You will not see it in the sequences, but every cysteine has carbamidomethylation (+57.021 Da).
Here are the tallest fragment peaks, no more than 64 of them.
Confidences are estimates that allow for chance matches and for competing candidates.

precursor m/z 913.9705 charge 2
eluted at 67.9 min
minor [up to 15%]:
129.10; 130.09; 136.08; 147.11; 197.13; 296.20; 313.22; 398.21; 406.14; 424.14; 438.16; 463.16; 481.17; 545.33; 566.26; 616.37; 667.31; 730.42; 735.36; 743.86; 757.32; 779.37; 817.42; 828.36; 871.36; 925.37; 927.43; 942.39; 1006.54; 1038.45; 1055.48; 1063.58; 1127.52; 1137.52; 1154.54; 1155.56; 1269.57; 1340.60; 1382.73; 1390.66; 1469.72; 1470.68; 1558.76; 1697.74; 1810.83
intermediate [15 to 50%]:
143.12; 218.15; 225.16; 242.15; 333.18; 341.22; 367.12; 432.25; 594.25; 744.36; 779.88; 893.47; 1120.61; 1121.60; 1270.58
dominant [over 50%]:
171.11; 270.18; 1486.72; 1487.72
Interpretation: VAVAPDGN[Ammonia-loss]GGIYNALVDAK, 0.70; else other, 0.30
Observed mass: 1825.926 Da
Annotated peaks: 129.10 -> y1-H2O | 130.09 -> y1-NH3 | 136.08 -> immonium Y | 143.12 -> a2 | 147.11 -> y1 | 171.11 -> b2 | 218.15 -> y2 | 242.15 -> internal-AVA | 270.18 -> b3 | 313.22 -> a4 | 333.18 -> y3 | 341.22 -> b4 | 367.12 -> internal-PDGN[Ammonia-loss] | 424.14 -> internal-PDGN[Ammonia-loss]G | 432.25 -> y4 | 481.17 -> internal-PDGN[Ammonia-loss]GG | 545.33 -> y5 | 616.37 -> y6 | 730.42 -> y7 | 735.36 -> y15-NH3²⁺ | 743.86 -> y15²⁺ | 779.37 -> y16²⁺ | 893.47 -> y8 | 1006.54 -> y9 | 1063.58 -> y10 | 1120.61 -> y11 | 1486.72 -> y15 | 1487.72 -> y15 13C

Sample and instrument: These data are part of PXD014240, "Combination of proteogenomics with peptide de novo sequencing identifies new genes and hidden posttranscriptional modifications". The sample was sourced from Sordaria macrospora. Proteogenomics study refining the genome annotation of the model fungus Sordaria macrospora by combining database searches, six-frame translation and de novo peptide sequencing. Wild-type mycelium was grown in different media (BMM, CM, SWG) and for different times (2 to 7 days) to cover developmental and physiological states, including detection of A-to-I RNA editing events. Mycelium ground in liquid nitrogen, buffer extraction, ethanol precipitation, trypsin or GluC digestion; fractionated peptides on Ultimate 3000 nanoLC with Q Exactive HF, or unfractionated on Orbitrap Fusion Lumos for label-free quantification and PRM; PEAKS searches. Experimental condition: strain: R19027 (wild type); genotype: wild type; genome: PRJNA391581; material: mycelium; time: 7 days; medium: BMM liquid medium; method: trypsin digestion, pH 8. Protease for the digest: trypsin.